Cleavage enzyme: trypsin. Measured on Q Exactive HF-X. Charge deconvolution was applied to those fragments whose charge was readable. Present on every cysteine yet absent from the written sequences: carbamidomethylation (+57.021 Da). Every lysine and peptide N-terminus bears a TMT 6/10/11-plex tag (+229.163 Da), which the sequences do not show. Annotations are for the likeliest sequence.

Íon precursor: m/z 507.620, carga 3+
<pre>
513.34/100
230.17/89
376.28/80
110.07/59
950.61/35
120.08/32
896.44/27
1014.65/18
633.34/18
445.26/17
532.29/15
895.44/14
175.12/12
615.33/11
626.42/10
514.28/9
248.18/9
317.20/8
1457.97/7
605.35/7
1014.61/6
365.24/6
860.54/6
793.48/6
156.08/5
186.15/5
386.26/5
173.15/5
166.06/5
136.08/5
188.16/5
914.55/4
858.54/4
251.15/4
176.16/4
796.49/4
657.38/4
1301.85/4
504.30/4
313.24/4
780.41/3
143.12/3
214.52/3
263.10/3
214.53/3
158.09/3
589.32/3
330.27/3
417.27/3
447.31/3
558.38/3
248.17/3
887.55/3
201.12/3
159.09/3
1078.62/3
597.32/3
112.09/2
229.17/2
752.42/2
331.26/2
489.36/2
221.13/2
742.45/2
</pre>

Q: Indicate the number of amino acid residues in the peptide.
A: The peptide has 9 residues.

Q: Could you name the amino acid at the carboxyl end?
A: K, lysine.

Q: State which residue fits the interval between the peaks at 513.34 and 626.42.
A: The gap equals 113.08 and corresponds to leucine or isoleucine (L/I), which has a residue mass of 113.08.

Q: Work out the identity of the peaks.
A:
* 376.28 = y1
* 513.34 = y2
* 626.42 = y3
* 317.20 = b1
* 445.26 = b2
* 532.29 = b3
* 633.34 = b4
* 780.41 = b5
* 895.44 = b6
* 514.28 = b3-H2O
* 615.33 = b4-H2O
* 417.27 = a2
* 504.30 = a3
* 605.35 = a4
* 752.42 = a5
* 251.15 = int(IH)
* 263.10 = int(FD)
* 110.07 = imm H
* 120.08 = imm F
* 230.17 = whole tag

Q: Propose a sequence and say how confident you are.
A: SQSTFDIHK 99%

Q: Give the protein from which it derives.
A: Chromodomain-helicase-DNA-binding protein 8 (CHD8, Q9HCK8), residues 1540 to 1548.

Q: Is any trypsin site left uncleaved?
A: Zero missed sites.

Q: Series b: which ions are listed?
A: b1, b2, b3, b4, b5 and b6.